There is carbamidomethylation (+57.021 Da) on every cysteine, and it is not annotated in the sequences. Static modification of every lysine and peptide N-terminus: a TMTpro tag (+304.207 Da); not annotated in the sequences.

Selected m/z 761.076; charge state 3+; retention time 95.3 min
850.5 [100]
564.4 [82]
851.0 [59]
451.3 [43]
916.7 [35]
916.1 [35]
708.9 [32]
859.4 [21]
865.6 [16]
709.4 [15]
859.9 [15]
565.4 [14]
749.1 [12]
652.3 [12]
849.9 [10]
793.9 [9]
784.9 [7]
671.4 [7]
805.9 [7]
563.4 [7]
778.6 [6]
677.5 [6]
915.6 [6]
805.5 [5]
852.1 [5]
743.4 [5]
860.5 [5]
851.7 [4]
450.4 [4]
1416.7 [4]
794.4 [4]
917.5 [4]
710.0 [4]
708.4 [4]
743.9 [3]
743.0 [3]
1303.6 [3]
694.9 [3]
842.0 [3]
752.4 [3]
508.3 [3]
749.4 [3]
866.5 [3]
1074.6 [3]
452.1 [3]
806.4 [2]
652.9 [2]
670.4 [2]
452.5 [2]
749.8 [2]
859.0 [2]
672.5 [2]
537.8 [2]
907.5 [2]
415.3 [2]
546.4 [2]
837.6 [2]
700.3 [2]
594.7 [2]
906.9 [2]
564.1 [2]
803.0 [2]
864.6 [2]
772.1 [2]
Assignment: FANCNYNDISTLLK
Conf.: 0.99
Mods: only the fixed ones; Formula: C89[13C]14H163N21[15N]4O30S; Backbone bonds with an ion: 9 of 13; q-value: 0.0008; Measured neutral mass: 2280.206 Da
What each peak is:
m/z 451.3: y1
m/z 564.4: y2
m/z 677.5: y3
m/z 778.6: y4
m/z 865.6: y5
m/z 743.0: y10^2
m/z 915.6: y13^2
m/z 1074.6: b6
m/z 1303.6: b8
m/z 652.3: b8^2
m/z 1416.7: b9
m/z 708.9: b9^2
m/z 752.4: b10^2
m/z 859.4: b12^2
m/z 546.4: y2-18
m/z 793.9: b11-18^2
m/z 850.5: b12-18^2
m/z 565.4: y2 iso1
m/z 866.5: y5 iso1

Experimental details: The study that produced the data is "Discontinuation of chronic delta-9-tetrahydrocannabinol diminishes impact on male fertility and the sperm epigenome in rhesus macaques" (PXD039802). Sample source (organism): Macaca mulatta. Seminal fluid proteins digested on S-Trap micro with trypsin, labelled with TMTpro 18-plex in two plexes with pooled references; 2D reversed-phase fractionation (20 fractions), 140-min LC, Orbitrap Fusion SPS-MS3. Conditions of this sample: run type: fraction series; material: seminal fluid; mixed conditions: pre-THC, moderate THC, heavy THC and post-discontinuation samples plus pooled reference. The peptides result from digestion with trypsin. Data acquired on Orbitrap Fusion. Fragment m/z values are accurate only to about 0.5.